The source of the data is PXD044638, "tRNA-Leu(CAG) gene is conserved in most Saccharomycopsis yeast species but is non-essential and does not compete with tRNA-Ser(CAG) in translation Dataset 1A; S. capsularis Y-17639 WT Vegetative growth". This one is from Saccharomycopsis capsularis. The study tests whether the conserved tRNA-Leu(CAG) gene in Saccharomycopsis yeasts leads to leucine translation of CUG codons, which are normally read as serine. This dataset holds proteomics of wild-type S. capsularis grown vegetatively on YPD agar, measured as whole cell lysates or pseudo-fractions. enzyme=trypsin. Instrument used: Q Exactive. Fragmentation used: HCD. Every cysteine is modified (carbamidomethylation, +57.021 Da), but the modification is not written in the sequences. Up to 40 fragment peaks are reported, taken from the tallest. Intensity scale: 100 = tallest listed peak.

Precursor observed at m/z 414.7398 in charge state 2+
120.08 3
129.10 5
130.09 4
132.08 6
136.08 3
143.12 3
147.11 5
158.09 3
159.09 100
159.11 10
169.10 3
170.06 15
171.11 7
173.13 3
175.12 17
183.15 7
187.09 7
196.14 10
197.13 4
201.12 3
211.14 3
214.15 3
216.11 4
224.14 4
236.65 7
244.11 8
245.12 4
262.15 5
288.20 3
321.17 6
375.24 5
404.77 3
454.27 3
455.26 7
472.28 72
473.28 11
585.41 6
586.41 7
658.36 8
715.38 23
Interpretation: IGWPLSR
Confidence: 0.99
Other contenders: none close
Elemental formula: C39H61N11O9
Share of listed intensity explained: 73%
Bonds covered: 6 of 6
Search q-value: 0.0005
From protein: Translation initiation factor eIF2 subunit alpha (DASC09_025790, A0AAV5QKV1)
Protein positions: 130-136
Neutral mass: 827.465 Da
Annotated peaks: 143.12: a2, 158.09: y1-NH3, 159.09: imm. W, 171.11: b2, 173.13: int. LS-CO, 175.12: y1, 183.15: int. PL-CO, 201.12: int. LS, 211.14: int. PL, 216.11: int. GW-CO, 236.65: y4(2+), 244.11: int. GW, 245.12: y2-NH3, 262.15: y2, 321.17: y5-NH3(2+), 375.24: y3, 454.27: y4-H2O, 455.26: y4-NH3, 472.28: y4, 658.36: y5, 715.38: y6